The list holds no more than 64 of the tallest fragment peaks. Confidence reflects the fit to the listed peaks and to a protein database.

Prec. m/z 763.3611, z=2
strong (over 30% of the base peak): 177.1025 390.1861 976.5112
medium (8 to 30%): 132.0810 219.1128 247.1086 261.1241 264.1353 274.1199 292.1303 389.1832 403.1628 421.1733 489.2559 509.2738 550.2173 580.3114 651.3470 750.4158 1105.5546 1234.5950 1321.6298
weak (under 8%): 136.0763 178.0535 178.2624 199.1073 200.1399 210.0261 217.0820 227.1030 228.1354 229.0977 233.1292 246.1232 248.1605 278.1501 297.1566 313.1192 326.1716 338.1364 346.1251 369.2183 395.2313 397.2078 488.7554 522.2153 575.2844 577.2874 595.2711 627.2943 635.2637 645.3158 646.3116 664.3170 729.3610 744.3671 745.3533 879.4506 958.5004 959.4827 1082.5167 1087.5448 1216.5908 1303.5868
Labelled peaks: a1 = 177.1025; int. EP-CO = 199.1073; int. SE = 217.0820; int. EP = 227.1030; y2 = 248.1605; a2 = 264.1353; b2-H2O = 274.1199; b2 = 292.1303; int. PEV = 326.1716; int. SEE = 346.1251; y3 = 395.2313; int. PEVA = 397.2078; b3-H2O = 403.1628; b3 = 421.1733; y9 2+ = 488.7554; y4 = 509.2738; b4 = 550.2173; y5 = 580.3114; y6 = 651.3470; y7 = 750.4158; y8 = 879.4506; y9-H2O = 958.5004; y9-NH3 = 959.4827; y9 = 976.5112; y10-H2O = 1087.5448; y10 = 1105.5546; y11-H2O = 1216.5908; y11 = 1234.5950; y12 = 1321.6298
Best hit: [Carbamidomethyl]-FSEEPEVAANFTK
Certainty: 80%
Neutral mass: 1524.708 Da

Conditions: Species of origin: Mus musculus. Sample conditions: strain: EGFP-SSC cell line; material: spermatogonial stem cell lysate; time: 48 h differentiation co-culture; extract: biotin-streptavidin peptide pull-down, on-bead digest. Proteins were digested with trypsin. Instrument for these spectra: Orbitrap Fusion Lumos. Note that fragments of known charge are reported as if singly charged.